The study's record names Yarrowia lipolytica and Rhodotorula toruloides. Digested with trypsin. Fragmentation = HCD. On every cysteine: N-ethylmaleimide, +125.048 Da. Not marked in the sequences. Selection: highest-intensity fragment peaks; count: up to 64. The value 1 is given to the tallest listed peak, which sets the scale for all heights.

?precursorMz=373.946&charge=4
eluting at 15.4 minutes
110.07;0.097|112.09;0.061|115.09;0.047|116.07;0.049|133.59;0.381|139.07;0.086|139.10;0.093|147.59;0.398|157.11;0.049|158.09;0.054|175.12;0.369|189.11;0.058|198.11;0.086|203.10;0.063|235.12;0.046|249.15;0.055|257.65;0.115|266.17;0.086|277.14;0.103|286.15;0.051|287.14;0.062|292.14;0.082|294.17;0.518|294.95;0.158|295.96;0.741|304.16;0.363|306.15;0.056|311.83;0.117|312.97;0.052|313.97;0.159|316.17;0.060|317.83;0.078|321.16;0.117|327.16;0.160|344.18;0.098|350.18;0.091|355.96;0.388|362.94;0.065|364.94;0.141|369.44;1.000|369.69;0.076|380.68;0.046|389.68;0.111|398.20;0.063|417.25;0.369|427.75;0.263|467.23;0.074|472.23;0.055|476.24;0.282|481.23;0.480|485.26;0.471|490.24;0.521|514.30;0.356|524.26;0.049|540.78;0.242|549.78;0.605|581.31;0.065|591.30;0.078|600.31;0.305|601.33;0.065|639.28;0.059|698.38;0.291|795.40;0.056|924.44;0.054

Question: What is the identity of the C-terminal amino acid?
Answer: Arginine, symbol R.

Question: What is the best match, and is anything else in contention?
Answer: RHTEDRPSPLER 99%

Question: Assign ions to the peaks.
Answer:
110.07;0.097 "immonium H"|112.09;0.061 "immonium R-17"|115.09;0.047 "none"|116.07;0.049 "none"|133.59;0.381 "none"|139.07;0.086 "b2-17(2+)"|139.10;0.093 "none"|147.59;0.398 "b2(2+)"|157.11;0.049 "y1-18"|158.09;0.054 "y1-17"|175.12;0.369 "y1"|189.11;0.058 "b3-18(2+)"|198.11;0.086 "b3(2+)"|203.10;0.063 "none"|235.12;0.046 "none"|249.15;0.055 "none"|257.65;0.115 "y4(2+)"|266.17;0.086 "a2"|277.14;0.103 "b2-17"|286.15;0.051 "y2-18"|287.14;0.062 "y2-17"|292.14;0.082 "none"|294.17;0.518 "b2"|294.95;0.158 "none"|295.96;0.741 "none"|304.16;0.363 "y2"|306.15;0.056 "none"|311.83;0.117 "none"|312.97;0.052 "none"|313.97;0.159 "none"|316.17;0.060 "none"|317.83;0.078 "none"|321.16;0.117 "none"|327.16;0.160 "b8(3+)"|344.18;0.098 "none"|350.18;0.091 "none"|355.96;0.388 "none"|362.94;0.065 "none"|364.94;0.141 "none"|369.44;1.000 "prec-18(4+)"|369.69;0.076 "prec-18(4+) isotope"|380.68;0.046 "none"|389.68;0.111 "b6-17(2+)"|398.20;0.063 "b6(2+)"|417.25;0.369 "y3"|427.75;0.263 "y7(2+)"|467.23;0.074 "none"|472.23;0.055 "none"|476.24;0.282 "none"|481.23;0.480 "b8-18(2+)"|485.26;0.471 "y8(2+)"|490.24;0.521 "b8(2+)"|514.30;0.356 "y4"|524.26;0.049 "b4"|540.78;0.242 "y9-18(2+)"|549.78;0.605 "y9(2+)"|581.31;0.065 "none"|591.30;0.078 "y10-18(2+)"|600.31;0.305 "y10(2+)"|601.33;0.065 "y5"|639.28;0.059 "b5"|698.38;0.291 "y6"|795.40;0.056 "none"|924.44;0.054 "none"

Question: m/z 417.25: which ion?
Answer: Peak at m/z 417.25, assigned y3: the last 3 residues (LER), charge 1+.

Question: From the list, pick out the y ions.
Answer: y1, y2, y3, y4, y5, y6, y7, y8, y9 and y10.

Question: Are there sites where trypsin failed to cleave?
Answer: 1 (after R1).

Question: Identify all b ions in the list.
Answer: b2, b3, b4, b5, b6 and b8.